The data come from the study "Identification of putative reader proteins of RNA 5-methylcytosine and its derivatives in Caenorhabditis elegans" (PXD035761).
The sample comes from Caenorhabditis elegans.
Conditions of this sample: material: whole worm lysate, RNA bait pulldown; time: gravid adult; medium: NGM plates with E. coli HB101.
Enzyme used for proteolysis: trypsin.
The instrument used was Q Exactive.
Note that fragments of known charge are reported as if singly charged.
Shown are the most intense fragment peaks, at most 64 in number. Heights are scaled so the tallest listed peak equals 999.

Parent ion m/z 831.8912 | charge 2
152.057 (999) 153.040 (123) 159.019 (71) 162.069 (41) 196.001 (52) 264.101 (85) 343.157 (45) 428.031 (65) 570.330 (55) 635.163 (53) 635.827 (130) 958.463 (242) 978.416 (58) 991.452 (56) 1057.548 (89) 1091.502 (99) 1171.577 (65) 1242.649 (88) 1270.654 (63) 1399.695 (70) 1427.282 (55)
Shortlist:
1) DLRNVSTGDVNVEMN, probability 90%
PTMs: none
Theoretical neutral mass: 1661.7679 Da
Mass error: -0.0 ppm
Bond coverage: 6 of 14
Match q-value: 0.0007
Organism: Homo sapiens
Measured neutral mass: 1661.768 Da
Cleavage: one end was not made by the enzyme
Residues whose order the peaks leave open: D1-S6, T7-D9, M14-N15
What each peak is: 264.101: y2, 635.827: b12^2+, 958.463: b9, 978.416: y9, 1057.548: b10, 1171.577: b11, 1242.649: a12, 1270.654: b12, 1399.695: b13